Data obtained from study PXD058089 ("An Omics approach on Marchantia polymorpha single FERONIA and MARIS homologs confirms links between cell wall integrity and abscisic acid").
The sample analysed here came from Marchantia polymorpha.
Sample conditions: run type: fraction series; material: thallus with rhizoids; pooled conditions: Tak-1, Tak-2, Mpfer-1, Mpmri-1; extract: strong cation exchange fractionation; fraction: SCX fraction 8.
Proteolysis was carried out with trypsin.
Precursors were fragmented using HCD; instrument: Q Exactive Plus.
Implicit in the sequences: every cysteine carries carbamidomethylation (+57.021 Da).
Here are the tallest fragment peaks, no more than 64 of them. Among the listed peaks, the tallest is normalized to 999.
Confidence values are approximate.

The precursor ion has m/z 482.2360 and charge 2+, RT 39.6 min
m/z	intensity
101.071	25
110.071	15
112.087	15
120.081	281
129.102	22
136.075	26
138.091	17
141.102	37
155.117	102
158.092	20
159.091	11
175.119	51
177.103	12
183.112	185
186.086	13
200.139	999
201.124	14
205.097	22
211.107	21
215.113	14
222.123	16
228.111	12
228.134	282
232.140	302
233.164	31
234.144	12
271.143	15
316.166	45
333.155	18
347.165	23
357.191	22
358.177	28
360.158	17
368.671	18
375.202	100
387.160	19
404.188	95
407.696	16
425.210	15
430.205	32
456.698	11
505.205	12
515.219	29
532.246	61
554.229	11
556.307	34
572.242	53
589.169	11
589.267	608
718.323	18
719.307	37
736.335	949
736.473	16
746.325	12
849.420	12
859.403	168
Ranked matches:
1) NLFGQGDGR: 99%
Mods: none; Chemical formula: C40H62N14O14; Monoisotopic mass: 962.4570 Da; Intensity explained: 83%; Cleavages seen: 8 of 8; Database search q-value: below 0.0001; Order not fixed by the main ion series: none
What each peak is:
101.071  Q immonium
112.087  R-NH3 immonium
120.081  F immonium
158.092  y1-NH3+
175.119  y1+
177.103  int FG-CO
186.086  int GQ
200.139  a2+
205.097  int FG
211.107  b2-NH3+
215.113  y2-NH3+
228.134  b2+
232.140  y2+
333.155  int FGQ
347.165  y3+
357.191  b3-H2O+
358.177  b3-NH3+
360.158  y7-NH3++
368.671  y7++
375.202  b3+
387.160  y4-NH3+
404.188  y4+
425.210  y8++
515.219  y5-NH3+
532.246  y5+
572.242  y6-NH3+
589.267  y6+
718.323  y7-H2O+
719.307  y7-NH3+
736.335  y7+
849.420  y8+